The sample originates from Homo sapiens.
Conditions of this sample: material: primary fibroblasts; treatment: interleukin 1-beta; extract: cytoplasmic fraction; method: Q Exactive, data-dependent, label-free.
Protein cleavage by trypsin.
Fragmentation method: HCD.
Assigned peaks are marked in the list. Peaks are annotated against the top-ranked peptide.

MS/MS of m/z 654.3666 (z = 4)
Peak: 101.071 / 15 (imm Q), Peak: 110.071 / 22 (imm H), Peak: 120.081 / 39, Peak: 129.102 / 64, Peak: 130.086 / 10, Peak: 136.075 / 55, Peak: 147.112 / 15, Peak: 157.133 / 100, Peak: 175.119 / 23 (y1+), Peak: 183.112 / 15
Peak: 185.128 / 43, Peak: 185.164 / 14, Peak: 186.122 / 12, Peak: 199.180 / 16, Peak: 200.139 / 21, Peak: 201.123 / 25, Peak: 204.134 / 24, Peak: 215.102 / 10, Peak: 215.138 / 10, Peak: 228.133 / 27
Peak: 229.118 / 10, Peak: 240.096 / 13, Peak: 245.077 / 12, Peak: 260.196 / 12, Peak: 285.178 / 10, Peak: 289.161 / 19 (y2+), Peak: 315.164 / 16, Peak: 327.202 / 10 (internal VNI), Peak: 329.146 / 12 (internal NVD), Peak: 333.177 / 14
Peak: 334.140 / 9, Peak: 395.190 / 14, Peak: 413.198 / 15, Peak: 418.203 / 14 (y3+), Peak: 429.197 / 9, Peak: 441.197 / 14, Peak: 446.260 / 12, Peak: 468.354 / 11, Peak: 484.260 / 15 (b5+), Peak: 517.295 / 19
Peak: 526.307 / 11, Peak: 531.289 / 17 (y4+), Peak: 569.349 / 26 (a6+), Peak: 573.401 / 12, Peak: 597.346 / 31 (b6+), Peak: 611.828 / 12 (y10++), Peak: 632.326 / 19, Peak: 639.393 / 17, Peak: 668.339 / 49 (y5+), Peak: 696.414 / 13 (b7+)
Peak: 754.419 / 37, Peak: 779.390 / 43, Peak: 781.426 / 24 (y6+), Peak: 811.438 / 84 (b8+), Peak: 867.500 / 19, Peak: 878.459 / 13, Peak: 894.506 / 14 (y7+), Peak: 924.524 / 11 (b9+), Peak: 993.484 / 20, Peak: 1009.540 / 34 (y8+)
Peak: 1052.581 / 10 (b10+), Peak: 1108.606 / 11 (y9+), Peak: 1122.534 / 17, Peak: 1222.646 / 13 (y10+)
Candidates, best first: {"GGRVNIVDLQQVINVDLIHIENR": 0.99}
Modifications: none
Theoretical neutral mass: 2613.4351 Da
Error: +0.8 ppm
Protein match: E3 UFM1-protein ligase 1 (UFL1, O94874)
Neutral mass: 2613.437 Da
Residues the ladder does not order: G1-N5, Q11-I13